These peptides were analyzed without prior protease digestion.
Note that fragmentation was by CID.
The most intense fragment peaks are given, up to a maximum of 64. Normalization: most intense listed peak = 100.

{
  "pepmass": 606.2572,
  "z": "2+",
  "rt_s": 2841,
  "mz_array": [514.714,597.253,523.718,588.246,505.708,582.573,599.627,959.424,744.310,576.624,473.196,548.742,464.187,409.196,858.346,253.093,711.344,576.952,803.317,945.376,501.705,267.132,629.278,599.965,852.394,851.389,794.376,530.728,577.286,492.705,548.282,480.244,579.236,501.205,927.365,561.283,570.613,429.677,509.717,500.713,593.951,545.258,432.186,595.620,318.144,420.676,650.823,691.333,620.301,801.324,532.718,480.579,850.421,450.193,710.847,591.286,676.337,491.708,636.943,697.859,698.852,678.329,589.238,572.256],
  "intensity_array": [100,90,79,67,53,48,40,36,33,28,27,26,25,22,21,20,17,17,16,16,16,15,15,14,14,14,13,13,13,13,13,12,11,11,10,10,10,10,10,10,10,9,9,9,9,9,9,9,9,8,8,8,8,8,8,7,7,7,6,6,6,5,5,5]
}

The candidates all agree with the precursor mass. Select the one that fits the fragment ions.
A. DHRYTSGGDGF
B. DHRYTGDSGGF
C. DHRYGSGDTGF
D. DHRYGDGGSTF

D, i.e. DHRYGDGGSTF. The matched b and y ions number 7 for A, 7 for B, 8 for C and 15 for D.

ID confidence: 99%
Interpreted peaks: b(2) = 253.09; y(2) = 267.13; b(3) = 409.20; b(8)-H2O++ = 420.68; b(8)++ = 429.68; y(5)-H2O = 450.19; b(9)-H2O++ = 464.19; b(9)++ = 473.20; b(10)-H2O++ = 514.71; b(10)++ = 523.72; y(10)++ = 548.74; b(4) = 572.26; parent-H2O++ = 597.25; b(5) = 629.28; b(6) = 744.31; b(7) = 801.32; y(8) = 803.32; b(8) = 858.35; b(9)-H2O = 927.37; b(9) = 945.38; y(9) = 959.42